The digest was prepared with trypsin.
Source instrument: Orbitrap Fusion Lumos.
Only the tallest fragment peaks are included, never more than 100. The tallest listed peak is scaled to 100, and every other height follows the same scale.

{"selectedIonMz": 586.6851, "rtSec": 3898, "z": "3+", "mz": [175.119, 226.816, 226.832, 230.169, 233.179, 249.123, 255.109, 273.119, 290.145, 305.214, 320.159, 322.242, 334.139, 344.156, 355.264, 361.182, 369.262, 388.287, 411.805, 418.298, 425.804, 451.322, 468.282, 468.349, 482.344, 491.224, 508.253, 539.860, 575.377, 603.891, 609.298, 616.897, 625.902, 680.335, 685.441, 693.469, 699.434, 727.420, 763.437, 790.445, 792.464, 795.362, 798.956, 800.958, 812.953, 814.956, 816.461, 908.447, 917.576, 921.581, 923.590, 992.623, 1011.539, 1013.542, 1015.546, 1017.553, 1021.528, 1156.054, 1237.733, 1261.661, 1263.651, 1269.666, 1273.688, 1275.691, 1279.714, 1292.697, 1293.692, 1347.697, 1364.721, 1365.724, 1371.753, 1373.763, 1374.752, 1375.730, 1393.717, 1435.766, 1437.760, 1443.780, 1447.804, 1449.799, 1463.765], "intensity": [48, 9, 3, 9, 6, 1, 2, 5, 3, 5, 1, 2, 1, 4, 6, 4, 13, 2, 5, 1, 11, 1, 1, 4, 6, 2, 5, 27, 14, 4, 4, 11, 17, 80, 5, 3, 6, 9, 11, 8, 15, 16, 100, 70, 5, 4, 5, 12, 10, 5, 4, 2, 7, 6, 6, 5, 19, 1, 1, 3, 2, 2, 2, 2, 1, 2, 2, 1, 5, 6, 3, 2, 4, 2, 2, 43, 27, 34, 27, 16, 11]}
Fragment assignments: y1 +R (175.12); y2 +D (290.15); y3 +A (361.18); y4 +F (508.25); y5 +T (609.30); y6 +A (680.34); y7 +D (795.36); y8 +I (908.45); y9 +L (1021.53); b1^2+ +[TMTpro]-K[TMTpro] (369.26); b2^2+ +L (425.80); b3^2+ +I (482.34); b4^2+ +D (539.86); b5^2+ +A (575.38); b6^2+ +T (625.90); b7^2+ +F (699.43); b9^2+ +AD (792.46); y2-NH3 (273.12); y3-NH3 (344.16); y4-NH3 (491.22); b6-H2O^2+ (616.90); int. ATF (320.16); int. FAD (334.14); tag ion (305.21)
Interpretation: [TMTpro]-K[TMTpro]LIDATFADR
Confidence: very strong, 99%
Other contenders: nothing close
Calculated mass: 1757.0333 Da
Error: +0.1 ppm
Intensity explained: 39%
Bonds covered: 9 of 9
Measured neutral mass: 1757.033 Da